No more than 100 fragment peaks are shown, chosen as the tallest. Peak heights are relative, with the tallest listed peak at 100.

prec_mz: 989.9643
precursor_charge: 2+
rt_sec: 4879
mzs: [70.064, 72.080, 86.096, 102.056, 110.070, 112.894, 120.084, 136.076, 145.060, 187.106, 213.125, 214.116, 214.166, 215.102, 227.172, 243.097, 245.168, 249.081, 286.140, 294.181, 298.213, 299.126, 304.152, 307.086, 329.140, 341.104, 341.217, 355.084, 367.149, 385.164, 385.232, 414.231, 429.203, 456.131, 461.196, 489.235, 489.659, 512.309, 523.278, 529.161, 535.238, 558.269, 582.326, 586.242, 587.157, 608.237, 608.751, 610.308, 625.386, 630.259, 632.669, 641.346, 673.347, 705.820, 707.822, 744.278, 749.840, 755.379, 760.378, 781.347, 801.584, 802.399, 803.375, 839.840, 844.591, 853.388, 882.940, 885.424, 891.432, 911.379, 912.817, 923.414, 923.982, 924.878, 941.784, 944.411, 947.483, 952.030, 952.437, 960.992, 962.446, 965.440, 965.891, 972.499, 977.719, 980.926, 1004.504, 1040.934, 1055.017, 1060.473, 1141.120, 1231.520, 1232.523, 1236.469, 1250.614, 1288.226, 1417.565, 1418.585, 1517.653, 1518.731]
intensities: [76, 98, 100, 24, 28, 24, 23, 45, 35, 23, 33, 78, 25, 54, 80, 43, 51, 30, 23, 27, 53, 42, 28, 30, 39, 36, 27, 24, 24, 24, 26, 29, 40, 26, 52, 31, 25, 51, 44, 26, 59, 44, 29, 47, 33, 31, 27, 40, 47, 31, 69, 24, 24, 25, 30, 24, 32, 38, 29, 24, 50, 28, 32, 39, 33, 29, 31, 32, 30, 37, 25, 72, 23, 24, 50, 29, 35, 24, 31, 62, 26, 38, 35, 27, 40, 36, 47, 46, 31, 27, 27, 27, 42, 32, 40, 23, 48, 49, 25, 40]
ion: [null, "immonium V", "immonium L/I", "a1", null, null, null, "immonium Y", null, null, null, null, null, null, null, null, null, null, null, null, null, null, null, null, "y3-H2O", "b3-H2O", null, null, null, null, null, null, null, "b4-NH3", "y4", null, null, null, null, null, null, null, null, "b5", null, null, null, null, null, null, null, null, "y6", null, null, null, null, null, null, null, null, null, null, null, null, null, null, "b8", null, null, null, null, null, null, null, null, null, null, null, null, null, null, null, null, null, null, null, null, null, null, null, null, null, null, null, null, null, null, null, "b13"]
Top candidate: EDNNLSLVEYELVNVDN
Confidence: fairly confident
Also possible: none
PTMs: none | Formula: C84H131N21O34 | Calculated mass: 1977.9167 Da | Mass error: -1.4 ppm | Explained intensity: 15% | Bond coverage: 4 of 16 | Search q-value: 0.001 | Residues whose order the peaks leave open: E1-L5, S6-V8, E9-E11, L12-V13, N14-N17

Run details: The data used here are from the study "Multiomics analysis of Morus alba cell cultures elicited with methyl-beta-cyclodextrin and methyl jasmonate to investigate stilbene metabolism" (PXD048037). Origin (species): Morus alba. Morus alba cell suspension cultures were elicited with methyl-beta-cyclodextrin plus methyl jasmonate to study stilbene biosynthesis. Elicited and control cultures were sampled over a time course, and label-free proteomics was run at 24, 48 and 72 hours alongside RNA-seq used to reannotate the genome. Recorded for this sample: material: suspension culture cells; extract: total protein, phenol extraction, tryptic digest. For digestion, trypsin was used. Mass spectrometer 6550 iFunnel Q-TOF LC/MS, fragmentation CID.